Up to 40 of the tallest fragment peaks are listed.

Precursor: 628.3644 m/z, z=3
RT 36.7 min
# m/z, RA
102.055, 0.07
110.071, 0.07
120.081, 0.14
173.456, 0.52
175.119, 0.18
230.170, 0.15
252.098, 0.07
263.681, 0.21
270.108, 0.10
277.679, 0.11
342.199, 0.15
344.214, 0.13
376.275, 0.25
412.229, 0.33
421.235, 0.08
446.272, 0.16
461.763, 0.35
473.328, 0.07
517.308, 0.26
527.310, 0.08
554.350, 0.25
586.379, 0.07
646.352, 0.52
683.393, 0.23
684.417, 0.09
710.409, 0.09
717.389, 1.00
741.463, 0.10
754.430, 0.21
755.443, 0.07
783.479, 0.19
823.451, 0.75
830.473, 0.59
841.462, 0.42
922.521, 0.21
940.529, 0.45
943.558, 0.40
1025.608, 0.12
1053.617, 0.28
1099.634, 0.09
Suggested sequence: (tmt)-NPIEASVLLAEASLAR 99%
Monoisotopic mass: 1882.0727 Da; Precursor mass error: -0.7 ppm; Intensity explained: 66%; Backbone bonds with an ion: 12 of 15; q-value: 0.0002; From protein: PAN2-PAN3 deadenylation complex catalytic subunit PAN2 (PAN2, Q504Q3); Residues: 936-951; Protein's organism: Homo sapiens; Observed mass: 1882.071 Da
Fragment annotation: 175.119 [y(1)+], 446.272 [y(4)+], 517.308 [y(5)+], 646.352 [y(6)+], 717.389 [y(7)+], 830.473 [y(8)+], 943.558 [y(9)+], 344.214 [b(1)+], 554.350 [b(3)+], 683.393 [b(4)+], 754.430 [b(5)+], 841.462 [b(6)+], 940.529 [b(7)+], 1053.617 [b(8)+], 1025.608 [y(10)-NH3+], 823.451 [b(6)-H2O+], 922.521 [b(7)-H2O+], 102.055 [E immonium], 230.170 [cleaved tag]

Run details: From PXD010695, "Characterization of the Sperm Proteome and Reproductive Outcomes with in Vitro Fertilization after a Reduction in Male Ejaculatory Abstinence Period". The sample derives from Homo sapiens. Sample conditions: material: sperm from semen; clinical group: normal. The peptides come from proteins digested with trypsin. Run on Orbitrap Fusion, fragmented with HCD.